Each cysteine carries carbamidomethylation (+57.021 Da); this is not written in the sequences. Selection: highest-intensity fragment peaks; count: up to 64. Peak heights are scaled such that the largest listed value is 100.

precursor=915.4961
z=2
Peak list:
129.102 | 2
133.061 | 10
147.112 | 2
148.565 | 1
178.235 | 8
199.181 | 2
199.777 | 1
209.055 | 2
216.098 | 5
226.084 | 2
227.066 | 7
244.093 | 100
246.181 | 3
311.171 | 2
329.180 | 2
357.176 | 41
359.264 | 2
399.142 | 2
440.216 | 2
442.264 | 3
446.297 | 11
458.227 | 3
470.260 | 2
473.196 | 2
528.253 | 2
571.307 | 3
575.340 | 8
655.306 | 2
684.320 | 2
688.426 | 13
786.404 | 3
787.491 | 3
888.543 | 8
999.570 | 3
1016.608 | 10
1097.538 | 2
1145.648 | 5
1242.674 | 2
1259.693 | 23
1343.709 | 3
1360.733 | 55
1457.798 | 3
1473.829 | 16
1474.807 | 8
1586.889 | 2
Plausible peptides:
* DQIITNEQTVLESIVK	0.99
PTMs: none; Elemental formula: C79H136N20O29; Precursor error: -0.3 ppm; Share of listed intensity explained: 87%; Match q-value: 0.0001; Protein match: Folylpolyglutamate synthase (LOC113494623, A0A7E5VKN1); Residues: 329-344; Protein's organism: Trichoplusia ni; Measured neutral mass: 1828.978 Da; Order not shown by the fragments: D1-Q2
Explained peaks: 129.102 y1-H2O, 147.112 y1, 216.098 a2, 226.084 b2-H2O, 227.066 b2-NH3, 244.093 b2, 246.181 y2, 329.180 a3, 357.176 b3, 359.264 y3, 442.264 a4, 446.297 y4, 458.227 int(ITNE), 470.260 b4, 473.196 int(TNEQ), 571.307 b5, 575.340 y5, 688.426 y6, 787.491 y7, 888.543 y8, 999.570 y9-NH3, 1016.608 y9, 1145.648 y10, 1242.674 y11-NH3, 1259.693 y11, 1343.709 y12-NH3, 1360.733 y12, 1473.829 y13, 1586.889 y14

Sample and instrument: Species listed for the study: Spodoptera frugiperda and Trichoplusia ni. Sample details: strain: High Five; material: cells; extract: tryptic peptides, high pH reversed-phase prefractionated; method: MaxQuant Andromeda peak list, HCD FTMS. Peptides were produced with trypsin as the protease. Fragment m/z values are singly charged equivalents where a charge could be assigned, and as recorded otherwise.